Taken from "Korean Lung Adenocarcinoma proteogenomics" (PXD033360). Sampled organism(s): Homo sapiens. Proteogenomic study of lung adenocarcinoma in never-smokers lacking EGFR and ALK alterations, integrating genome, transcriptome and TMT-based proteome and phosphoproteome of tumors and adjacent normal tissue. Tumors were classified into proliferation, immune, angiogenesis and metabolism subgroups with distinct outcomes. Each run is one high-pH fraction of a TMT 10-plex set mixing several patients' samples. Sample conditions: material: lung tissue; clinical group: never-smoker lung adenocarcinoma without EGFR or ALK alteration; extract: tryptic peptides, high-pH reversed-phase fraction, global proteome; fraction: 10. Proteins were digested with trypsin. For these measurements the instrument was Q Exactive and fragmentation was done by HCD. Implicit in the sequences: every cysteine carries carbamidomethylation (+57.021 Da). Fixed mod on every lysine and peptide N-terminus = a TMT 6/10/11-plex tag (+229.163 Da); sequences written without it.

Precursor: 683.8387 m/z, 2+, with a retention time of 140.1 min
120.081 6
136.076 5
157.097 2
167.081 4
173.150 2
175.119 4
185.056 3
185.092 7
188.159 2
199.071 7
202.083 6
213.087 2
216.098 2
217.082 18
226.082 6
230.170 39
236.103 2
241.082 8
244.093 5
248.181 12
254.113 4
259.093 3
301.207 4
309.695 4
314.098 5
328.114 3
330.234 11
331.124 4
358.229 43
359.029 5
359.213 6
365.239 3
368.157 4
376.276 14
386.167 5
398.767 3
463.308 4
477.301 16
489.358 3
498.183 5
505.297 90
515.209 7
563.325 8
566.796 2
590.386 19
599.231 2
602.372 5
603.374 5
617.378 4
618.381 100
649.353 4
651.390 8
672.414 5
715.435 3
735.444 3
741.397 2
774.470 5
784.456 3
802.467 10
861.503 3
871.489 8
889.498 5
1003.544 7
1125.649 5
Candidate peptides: {"QFLPSSNEES": "confident, 99%"}
Formula: C56[13C]4H92N13[15N]O22; Theoretical neutral mass: 1365.6615 Da; Precursor error: +1.0 ppm; Observed mass: 1365.663 Da; Order not fixed by the main ion series: E8-S10
Assigned peaks: 358.229 (b1) | 505.297 (b2) | 618.381 (b3) | 715.435 (b4) | 802.467 (b5) | 889.498 (b6) | 1003.544 (b7) | 217.082 (y2-H2O) | 784.456 (b5-H2O) | 871.489 (b6-H2O) | 330.234 (a1) | 477.301 (a2) | 590.386 (a3) | 774.470 (a5) | 861.503 (a6) | 157.097 (PS-CO internal) | 167.081 (PS-H2O internal) | 185.092 (PS internal) | 202.083 (SN internal) | 216.098 (NE-CO internal) | 226.082 (NE-H2O internal) | 241.082 (EE-H2O internal) | 244.093 (NE internal) | 259.093 (EE internal) | 331.124 (SNE internal) | 386.167 (PSSN internal) | 515.209 (PSSNE internal) | 120.081 (immonium F) | 230.170 (tag ion)